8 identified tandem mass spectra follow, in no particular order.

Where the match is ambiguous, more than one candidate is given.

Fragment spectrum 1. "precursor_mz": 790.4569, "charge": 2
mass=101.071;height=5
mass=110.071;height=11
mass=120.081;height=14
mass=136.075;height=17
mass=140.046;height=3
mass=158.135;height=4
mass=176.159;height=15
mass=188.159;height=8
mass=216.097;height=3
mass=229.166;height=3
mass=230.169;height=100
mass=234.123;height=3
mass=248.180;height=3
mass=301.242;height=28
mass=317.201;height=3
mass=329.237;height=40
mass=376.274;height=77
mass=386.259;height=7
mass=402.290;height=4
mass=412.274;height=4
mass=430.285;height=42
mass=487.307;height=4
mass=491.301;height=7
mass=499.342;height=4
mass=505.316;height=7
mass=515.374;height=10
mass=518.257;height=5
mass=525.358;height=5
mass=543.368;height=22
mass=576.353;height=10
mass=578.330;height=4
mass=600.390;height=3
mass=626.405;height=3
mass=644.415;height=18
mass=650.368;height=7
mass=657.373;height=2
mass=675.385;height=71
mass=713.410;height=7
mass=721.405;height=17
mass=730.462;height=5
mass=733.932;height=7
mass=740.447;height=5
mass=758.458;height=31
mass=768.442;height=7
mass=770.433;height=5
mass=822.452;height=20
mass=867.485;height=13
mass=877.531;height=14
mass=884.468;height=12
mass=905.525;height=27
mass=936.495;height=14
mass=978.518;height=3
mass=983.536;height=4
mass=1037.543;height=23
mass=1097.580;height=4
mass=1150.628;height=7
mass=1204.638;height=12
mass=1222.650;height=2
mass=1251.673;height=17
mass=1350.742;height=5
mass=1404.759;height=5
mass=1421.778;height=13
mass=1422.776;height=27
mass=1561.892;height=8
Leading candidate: (tmt)-VTITNFPSDK(tmt) (prob. 99%)
Formula: C66[13C]8H120N14[15N]2O21; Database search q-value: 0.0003; Protein: Probable glutamine--tRNA ligase (NEMVEDRAFT_v1g167786, A7S8N2); Residues: 577-586
Peak annotations: y1 376.274, y2 491.301, y3 578.330, y4 675.385, y5 822.452, y6 936.495, y7 1037.543, y8 1150.628, y9 1251.673, b1 329.237, b2 430.285, b3 543.368, b4 644.415, b5 758.458, b6 905.525, b9 1204.638, y4-H2O 657.373, b2-H2O 412.274, b3-H2O 525.358, b4-H2O 626.405, b5-H2O 740.447, a1 301.242, a2 402.290, a3 515.374, a5 730.462, a6 877.531, int. TN 216.097, immonium F 120.081, intact tag 230.169

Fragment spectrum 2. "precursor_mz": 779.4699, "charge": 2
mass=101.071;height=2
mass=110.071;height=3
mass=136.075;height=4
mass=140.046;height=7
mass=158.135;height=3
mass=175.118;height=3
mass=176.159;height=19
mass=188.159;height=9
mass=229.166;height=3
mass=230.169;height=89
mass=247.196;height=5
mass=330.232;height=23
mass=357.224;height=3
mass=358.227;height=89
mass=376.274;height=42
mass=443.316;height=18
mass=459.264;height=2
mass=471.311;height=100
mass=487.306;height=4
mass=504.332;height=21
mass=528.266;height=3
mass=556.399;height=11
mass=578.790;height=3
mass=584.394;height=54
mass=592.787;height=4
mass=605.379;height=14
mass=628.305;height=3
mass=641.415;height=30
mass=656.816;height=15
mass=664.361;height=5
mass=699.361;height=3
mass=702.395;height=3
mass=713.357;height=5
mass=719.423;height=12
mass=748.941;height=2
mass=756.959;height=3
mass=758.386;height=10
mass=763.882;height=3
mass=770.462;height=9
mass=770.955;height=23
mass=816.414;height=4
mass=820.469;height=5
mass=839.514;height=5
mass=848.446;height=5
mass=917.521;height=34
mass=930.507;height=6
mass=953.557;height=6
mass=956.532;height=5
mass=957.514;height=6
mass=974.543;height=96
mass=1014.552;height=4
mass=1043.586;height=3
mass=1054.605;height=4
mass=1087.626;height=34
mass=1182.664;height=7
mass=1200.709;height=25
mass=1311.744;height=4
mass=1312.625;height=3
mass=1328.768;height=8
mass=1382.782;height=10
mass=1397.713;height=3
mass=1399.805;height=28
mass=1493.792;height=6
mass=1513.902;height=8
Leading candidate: (tmt)-QLIGPTNTQK(tmt) (prob. 99%)
Formula: C63[13C]8H122N16[15N]2O20; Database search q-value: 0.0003; Protein: Nucleoside diphosphate kinase homolog 5 (NEMVEDRAFT_v1g244029, A7SAT1); Residues: 100-109
Peak annotations: y1 376.274, y2 504.332, y3 605.379, y4 719.423, y5 820.469, y6 917.521, y6 2+ 459.264, y7 974.543, y8 1087.626, y9 1200.709, b1 358.227, b2 471.311, b3 584.394, b4 641.415, b6 839.514, b7 953.557, b8 1054.605, b9 1182.664, y2-NH3 487.306, y4-NH3 702.395, y7-H2O 956.532, y7-NH3 957.514, a1 330.232, a2 443.316, a3 556.399, p-H2O 2+ 770.462, p-NH3 2+ 770.955, immonium Q 101.071, intact tag 230.169

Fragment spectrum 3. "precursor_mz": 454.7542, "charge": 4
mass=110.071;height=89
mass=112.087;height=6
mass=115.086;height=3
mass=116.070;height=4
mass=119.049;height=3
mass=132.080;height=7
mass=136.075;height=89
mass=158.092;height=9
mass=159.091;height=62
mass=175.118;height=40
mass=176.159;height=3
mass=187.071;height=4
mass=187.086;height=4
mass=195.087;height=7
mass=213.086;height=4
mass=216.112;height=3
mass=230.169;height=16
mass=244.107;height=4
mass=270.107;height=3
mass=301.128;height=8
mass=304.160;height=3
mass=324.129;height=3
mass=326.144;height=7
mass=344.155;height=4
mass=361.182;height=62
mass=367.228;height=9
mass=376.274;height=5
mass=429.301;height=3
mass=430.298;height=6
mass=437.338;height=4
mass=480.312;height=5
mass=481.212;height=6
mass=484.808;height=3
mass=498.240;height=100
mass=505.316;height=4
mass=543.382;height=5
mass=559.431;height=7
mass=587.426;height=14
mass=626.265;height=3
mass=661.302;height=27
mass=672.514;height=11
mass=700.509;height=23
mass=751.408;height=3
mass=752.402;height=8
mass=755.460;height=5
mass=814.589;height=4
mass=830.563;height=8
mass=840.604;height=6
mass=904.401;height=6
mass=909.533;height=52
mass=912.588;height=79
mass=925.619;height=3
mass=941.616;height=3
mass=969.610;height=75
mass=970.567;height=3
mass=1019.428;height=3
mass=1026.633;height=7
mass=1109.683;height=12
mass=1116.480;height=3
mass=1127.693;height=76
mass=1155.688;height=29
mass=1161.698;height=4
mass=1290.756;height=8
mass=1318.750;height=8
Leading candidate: (tmt)-K(tmt)LPDGWYHGER (prob. 99%)
Formula: C78[13C]8H128N20[15N]2O21; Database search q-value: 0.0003; Protein: Uncharacterized protein (NEMVEDRAFT_v1g168046, A7S9L2); Residues: 398-408
Peak annotations: y1 175.118, y2 304.160, y3 361.182, y4 498.240, y5 661.302, y7 904.401, y8 1019.428, y9 1116.480, b1 587.426, b2 700.509, b4 912.588, b5 969.610, b6 1155.688, b7 1318.750, y1-NH3 158.092, y3-NH3 344.155, y4-NH3 481.212, a1 559.431, a2 672.514, a5 941.616, a6 1127.693, a7 1290.756, int. GE 187.071, int. HG 195.087, int. PD 213.086, int. GW-CO 216.112, int. GW 244.107, int. PDG 270.107, int. YH 301.128, int. HGE 324.129, immonium H 110.071, immonium R-NH3 112.087, immonium Y 136.075, immonium W 159.091, intact tag 230.169

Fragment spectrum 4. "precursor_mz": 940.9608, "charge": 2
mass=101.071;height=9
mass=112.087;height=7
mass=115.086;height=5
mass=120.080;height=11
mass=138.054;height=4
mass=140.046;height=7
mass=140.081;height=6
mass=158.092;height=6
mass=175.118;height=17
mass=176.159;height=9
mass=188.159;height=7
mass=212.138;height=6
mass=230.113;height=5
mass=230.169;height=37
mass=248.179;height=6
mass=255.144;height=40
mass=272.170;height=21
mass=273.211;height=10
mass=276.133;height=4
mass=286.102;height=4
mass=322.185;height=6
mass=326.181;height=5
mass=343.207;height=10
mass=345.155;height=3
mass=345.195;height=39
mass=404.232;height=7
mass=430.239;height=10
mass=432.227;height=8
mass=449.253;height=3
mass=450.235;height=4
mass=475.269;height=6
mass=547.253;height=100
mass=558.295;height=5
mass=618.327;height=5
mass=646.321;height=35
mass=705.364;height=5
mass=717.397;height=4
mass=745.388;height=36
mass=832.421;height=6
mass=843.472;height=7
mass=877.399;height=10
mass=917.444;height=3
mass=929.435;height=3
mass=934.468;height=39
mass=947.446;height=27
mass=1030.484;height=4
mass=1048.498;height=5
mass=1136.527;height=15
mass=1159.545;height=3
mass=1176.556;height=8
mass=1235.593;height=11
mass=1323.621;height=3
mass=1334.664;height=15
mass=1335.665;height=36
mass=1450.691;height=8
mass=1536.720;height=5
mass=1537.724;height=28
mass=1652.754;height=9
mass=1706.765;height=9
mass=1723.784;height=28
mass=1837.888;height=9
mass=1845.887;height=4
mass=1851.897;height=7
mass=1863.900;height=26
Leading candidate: (tmt)-DSDVVSDTQFQSAPR (prob. 99%)
Formula: C76[13C]4H126N21[15N]O30; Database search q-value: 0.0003; Protein: CDK5 regulatory subunit-associated protein 3 (NEMVEDRAFT_v1g165217, A7S1A2); Residues: 410-424
Peak annotations: y1 175.118, y2 272.170, y3 343.207, y4 430.239, y5 558.295, y6 705.364, y8 934.468, y10 1136.527, y11 1235.593, y12 1334.664, y14 1536.720, b1 345.195, b2 432.227, b3 547.253, b4 646.321, b5 745.388, b6 832.421, b7 947.446, b8 1048.498, b9 1176.556, b10 1323.621, y1-NH3 158.092, y2-NH3 255.144, y3-NH3 326.181, y8-NH3 917.444, b7-H2O 929.435, b8-H2O 1030.484, a2 404.232, a4 618.327, a5 717.397, int. TQ 230.113, int. QF 276.133, immonium Q 101.071, immonium R-NH3 112.087, immonium F 120.080, intact tag 230.169

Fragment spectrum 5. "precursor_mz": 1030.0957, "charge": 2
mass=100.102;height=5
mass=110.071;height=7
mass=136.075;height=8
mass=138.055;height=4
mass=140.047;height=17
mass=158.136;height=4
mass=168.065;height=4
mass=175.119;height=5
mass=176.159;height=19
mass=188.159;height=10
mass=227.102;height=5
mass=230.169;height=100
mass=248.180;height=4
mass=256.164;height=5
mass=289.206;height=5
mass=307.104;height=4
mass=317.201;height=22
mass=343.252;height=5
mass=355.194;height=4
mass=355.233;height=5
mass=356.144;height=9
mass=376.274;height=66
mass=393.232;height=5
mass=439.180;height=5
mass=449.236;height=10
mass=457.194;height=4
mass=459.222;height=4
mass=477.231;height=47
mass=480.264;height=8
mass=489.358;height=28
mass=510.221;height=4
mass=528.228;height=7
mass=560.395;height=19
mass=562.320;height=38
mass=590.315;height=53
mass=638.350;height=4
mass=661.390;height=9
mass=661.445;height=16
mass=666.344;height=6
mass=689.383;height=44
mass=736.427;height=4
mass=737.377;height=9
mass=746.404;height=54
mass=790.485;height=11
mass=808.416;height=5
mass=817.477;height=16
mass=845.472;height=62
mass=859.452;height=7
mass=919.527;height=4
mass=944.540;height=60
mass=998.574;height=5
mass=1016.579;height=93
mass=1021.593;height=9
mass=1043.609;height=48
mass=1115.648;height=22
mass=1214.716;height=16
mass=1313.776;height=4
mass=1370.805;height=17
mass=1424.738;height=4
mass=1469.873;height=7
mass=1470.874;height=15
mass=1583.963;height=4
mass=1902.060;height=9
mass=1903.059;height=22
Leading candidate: (tmt)-SC(cam)IVGVVVPEETALK(tmt) (prob. 99%)
Formula: C86[13C]8H161N19[15N]2O27S; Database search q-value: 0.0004; Protein: Long-chain-fatty-acid--CoA ligase (NEMVEDRAFT_v1g239941, A7RQC0); Residues: 552-566
Peak annotations: y1 376.274, y2 489.358, y3 560.395, y4 661.445, y5 790.485, y6 919.527, y7 1016.579, y8 1115.648, y9 1214.716, y10 1313.776, y11 1370.805, y12 1469.873, b1 317.201, b2 477.231, b3 590.315, b4 689.383, b5 746.404, b6 845.472, b7 944.540, b8 1043.609, y7-H2O 998.574, b2-H2O 459.222, a1 289.206, a2 449.236, a3 562.320, a4 661.390, a6 817.477, int. PE 227.102, int. VGV 256.164, int. VGVV 355.233, int. PEE 356.144, int. PEET 457.194, int. PEETA 528.228, intact tag 230.169

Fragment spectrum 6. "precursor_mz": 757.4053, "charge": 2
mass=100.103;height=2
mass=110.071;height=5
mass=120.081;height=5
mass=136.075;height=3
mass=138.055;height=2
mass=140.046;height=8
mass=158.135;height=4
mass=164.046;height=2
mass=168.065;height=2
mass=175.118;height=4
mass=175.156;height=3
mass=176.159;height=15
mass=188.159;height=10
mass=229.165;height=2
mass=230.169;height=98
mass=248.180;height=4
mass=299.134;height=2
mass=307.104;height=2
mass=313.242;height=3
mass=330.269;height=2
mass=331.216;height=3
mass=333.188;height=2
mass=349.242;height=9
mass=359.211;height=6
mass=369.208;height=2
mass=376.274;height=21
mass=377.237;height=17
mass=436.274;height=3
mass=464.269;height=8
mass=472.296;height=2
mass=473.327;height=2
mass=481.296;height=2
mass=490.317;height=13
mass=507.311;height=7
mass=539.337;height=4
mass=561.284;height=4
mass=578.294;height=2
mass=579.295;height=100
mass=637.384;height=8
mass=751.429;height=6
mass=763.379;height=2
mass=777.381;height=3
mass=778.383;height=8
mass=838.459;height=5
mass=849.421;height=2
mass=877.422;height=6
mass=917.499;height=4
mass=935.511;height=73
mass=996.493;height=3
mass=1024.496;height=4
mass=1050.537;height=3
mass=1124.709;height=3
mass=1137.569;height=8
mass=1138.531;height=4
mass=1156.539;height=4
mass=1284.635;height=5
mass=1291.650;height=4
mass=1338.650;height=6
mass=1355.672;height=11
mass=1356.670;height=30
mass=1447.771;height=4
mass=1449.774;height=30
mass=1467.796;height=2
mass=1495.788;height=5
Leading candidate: (tmt)-FSDPSNFNK(tmt) (prob. 99%)
Formula: C63[13C]8H106N14[15N]2O20; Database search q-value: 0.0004
Peak annotations: y1 376.274, y2 490.317, y3 637.384, y4 751.429, y5 838.459, y6 935.511, y7 1050.537, y8 1137.569, b1 377.237, b2 464.269, b3 579.295, b5 763.379, b6 877.422, b7 1024.496, b8 1138.531, y6-H2O 917.499, b3-H2O 561.284, a1 349.242, a2 436.274, a6 849.421, a7 996.493, int. PSN 299.134, immonium F 120.081, intact tag 230.169

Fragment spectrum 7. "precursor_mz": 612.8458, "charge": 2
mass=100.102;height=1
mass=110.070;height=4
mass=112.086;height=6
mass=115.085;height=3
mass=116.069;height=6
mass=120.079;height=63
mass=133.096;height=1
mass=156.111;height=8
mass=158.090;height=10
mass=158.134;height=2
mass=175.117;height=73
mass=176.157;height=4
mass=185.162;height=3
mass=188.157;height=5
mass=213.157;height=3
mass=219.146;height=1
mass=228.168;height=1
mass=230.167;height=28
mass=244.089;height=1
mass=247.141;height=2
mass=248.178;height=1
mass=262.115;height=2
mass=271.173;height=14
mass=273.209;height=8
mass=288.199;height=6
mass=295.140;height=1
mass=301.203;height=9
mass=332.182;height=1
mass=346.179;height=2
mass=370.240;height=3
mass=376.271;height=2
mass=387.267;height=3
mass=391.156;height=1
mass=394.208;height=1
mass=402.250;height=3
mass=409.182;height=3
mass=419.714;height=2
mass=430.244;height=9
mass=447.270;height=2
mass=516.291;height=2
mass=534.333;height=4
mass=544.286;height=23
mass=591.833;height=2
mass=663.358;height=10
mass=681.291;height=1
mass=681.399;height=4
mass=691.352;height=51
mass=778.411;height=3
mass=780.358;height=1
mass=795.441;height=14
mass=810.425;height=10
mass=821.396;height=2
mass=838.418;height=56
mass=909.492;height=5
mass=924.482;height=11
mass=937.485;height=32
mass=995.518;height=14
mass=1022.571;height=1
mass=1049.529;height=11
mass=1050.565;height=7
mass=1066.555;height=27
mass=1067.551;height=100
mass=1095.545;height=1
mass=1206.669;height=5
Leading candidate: (tmt)-AENFFVLR (prob. 99%)
Formula: C55[13C]4H90N13[15N]O14; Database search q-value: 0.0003; Protein: Actin-related protein 2/3 complex subunit 4 (NEMVEDRAFT_v1g236559, A7RRG4); Residues: 98-105
Peak annotations: y1 175.117, y2 288.199, y3 387.267, y4 534.333, y5 681.399, y6 795.441, y7 924.482, b1 301.203, b2 430.244, b3 544.286, b4 691.352, b5 838.418, b6 937.485, b7 1050.565, y1-NH3 158.090, y2-NH3 271.173, y3-NH3 370.240, y6-NH3 778.411, b5-NH3 821.396, a1 273.209, a2 402.250, a3 516.291, a4 663.358, a5 810.425, a6 909.492, a7 1022.571, int. VL-CO 185.162, int. VL 213.157, int. FV-CO 219.146, int. EN 244.089, int. FV 247.141, int. NF 262.115, int. FF 295.140, int. ENF 391.156, int. FFV 394.208, int. NFF 409.182, immonium R-NH3 112.086, immonium F 120.079, intact tag 230.167

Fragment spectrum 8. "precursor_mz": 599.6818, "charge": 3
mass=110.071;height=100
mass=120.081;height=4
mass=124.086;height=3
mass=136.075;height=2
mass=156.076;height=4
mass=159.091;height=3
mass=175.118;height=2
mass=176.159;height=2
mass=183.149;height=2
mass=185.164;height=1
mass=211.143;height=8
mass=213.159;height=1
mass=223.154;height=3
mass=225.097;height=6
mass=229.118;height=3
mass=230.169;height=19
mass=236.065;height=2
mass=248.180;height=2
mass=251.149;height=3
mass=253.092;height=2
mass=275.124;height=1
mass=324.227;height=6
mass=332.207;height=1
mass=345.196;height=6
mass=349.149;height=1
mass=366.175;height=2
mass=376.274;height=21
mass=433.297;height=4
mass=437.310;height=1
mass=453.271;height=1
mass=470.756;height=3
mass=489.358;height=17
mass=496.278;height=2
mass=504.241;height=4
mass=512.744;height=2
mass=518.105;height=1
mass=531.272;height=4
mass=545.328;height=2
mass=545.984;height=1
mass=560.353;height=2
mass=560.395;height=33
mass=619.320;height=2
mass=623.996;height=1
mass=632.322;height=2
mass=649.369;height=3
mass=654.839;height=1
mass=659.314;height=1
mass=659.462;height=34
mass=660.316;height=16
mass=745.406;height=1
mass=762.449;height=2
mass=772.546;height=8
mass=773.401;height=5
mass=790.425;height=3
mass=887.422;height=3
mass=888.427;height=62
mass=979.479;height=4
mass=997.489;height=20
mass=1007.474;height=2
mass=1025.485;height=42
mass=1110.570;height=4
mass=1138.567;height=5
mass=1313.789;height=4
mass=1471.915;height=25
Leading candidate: (tmt)-DWEIDHLVALK(tmt) (prob. 99%)
Formula: C78[13C]8H135N17[15N]2O22; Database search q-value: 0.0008; Protein: Uncharacterized protein (NEMVEDRAFT_v1g111040, A7SAK3); Residues: 1055-1065
Peak annotations: y1 376.274, y2 489.358, y3 560.395, y4 659.462, y5 772.546, b1 345.196, b2 531.272, b3 660.316, b4 773.401, b5 888.427, b6 1025.485, b7 1138.567, b8 2+ 619.320, b9 2+ 654.839, y8-H2O 2+ 560.353, b6-H2O 1007.474, b6-H2O 2+ 504.241, a3 632.322, a4 745.406, a6 997.489, a7 1110.570, int. LV-CO 185.164, int. LV 213.159, int. HL-CO 223.154, int. DH-CO 225.097, int. ID 229.118, int. HL 251.149, int. DH 253.092, int. IDH 366.175, immonium H 110.071, immonium W 159.091, intact tag 230.169

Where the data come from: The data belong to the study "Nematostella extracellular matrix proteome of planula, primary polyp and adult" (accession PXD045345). In terms of species, the sample is from Nematostella vectensis. Proteins were cut into peptides with trypsin. The instrument was Q Exactive.